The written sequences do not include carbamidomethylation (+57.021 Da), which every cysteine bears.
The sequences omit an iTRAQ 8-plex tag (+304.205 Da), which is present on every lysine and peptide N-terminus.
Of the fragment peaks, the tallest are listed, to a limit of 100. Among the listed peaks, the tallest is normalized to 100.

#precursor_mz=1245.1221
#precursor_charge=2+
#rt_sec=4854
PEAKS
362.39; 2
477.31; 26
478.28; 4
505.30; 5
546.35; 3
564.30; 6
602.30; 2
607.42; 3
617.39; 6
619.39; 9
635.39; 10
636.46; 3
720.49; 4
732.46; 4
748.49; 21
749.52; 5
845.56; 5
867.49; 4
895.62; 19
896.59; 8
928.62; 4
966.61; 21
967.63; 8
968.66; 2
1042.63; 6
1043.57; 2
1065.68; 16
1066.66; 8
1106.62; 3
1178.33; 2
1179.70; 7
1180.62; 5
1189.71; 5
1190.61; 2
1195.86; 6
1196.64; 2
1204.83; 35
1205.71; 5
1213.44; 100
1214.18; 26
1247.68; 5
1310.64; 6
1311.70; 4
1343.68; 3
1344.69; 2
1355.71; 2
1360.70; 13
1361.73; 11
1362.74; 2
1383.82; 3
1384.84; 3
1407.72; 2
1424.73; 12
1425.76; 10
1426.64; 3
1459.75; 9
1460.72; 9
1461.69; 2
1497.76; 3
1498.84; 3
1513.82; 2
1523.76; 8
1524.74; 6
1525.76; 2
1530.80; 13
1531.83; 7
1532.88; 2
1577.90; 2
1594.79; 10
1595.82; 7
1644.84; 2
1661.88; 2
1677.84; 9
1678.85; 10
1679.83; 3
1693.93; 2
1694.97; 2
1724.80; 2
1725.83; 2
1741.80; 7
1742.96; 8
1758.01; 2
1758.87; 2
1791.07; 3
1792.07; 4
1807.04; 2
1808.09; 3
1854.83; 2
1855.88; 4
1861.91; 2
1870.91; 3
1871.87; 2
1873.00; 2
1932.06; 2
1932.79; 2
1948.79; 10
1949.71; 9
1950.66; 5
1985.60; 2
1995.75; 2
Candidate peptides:
* GDSALFAVNGFNM[+15.9949]LINGGSER, almost certain, 99%
PTMs: oxidation on M13
Chemical formula: C100[13C]7H169N30[15N]O35S
Calculated monoisotopic mass: 2488.2323 Da
Backbone bonds with an ion: 14 of 20
Protein: Microtubule-associated protein 1B (Map1b, P15205)
Position in protein: 270-290
Measured neutral mass: 2488.230 Da
Residues whose order the peaks leave open: G1-D2, G10-F11, G17-R21
Fragment ions: b2 (477.31), b2 isotope (478.28), y5 (505.30), b3-H2O (546.35), b3 (564.30), y6-NH3 (602.30), a4 (607.42), b4-H2O (617.39), y6 (619.39), b4 (635.39), b4 isotope (636.46), a5 (720.49), y7 (732.46), b5 (748.49), b5 isotope (749.52), y8 (845.56), a6 (867.49), b6 (895.62), b6 isotope (896.59), b7 (966.61), b7 isotope (967.63), b8 (1065.68), b8 isotope (1066.66), y10 (1106.62), b9 (1179.70), b9 isotope (1180.62), y12 (1310.64), y12 isotope (1311.70), b11 (1383.82), b11 isotope (1384.84), y13-NH3 (1407.72), y13 (1424.73), y13 isotope (1425.76), b12 (1497.76), b12 isotope (1498.84), y14 (1523.76), y14 isotope (1524.74), y15 (1594.79), y15 isotope (1595.82), b13 (1644.84), y16-NH3 (1724.80), y16-NH3 isotope (1725.83), b14 (1758.01), b14 isotope (1758.87), b15 (1870.91), b15 isotope (1871.87)

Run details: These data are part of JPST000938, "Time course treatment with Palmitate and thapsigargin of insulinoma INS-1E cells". The specimen is from Rattus rattus. Recorded for this sample: material: INS-1E insulinoma cells; strain: INS-1E. Digest: trypsin. Setup: LTQ Orbitrap Velos, CID. Expect fragment mass errors of up to 0.5 m/z.